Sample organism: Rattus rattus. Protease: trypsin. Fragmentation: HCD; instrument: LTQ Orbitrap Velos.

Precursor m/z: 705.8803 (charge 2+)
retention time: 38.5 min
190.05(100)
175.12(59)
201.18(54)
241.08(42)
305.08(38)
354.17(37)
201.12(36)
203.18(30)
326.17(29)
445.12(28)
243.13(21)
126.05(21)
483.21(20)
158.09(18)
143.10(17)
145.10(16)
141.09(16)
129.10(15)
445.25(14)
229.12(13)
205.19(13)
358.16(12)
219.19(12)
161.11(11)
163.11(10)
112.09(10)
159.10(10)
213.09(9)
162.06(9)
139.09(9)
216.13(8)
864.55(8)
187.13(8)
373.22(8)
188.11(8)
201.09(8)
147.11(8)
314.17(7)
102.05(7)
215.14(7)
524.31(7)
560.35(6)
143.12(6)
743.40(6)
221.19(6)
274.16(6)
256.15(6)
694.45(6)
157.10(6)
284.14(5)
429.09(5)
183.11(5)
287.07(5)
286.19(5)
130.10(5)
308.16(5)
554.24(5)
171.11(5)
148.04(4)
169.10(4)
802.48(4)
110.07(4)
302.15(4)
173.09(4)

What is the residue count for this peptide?
9 residues.

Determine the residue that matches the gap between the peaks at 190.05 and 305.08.
Observed 115.03, residue mass 115.03, matched to aspartate (D).

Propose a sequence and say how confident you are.
* [Acetyl]-M[Oxidation]DLEAVSK[iTRAQ8plex]R (prob. 0.99)

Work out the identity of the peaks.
{"y1+ +R": 175.12, "y3+ +SK[iTRAQ8plex]": 694.45, "y5+ +AV": 864.55, "b1+ +[Acetyl]-M[Oxidation]": 190.05, "b2+ +D": 305.08, "y1-NH3+": 158.09, "b2-CH4SO+": 241.08, "b2-H2O+": 287.07, "b3-CH4SO+": 354.17, "b4-CH4SO+": 483.21, "b5-CH4SO+": 554.24, "a1+": 162.06, "int. LEA": 314.17, "int. DLE": 358.16, "imm(E)": 102.05, "imm(R-NH3)": 112.09}

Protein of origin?
Phosphoacetylglucosamine mutase (Pgm3, A6I1U8, Rattus norvegicus), residues 1 to 9.

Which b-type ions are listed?
b1 and b2.

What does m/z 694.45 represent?
m/z 694.45 is identified as y3+, representing the last 3 residues (SKR), charge 1+.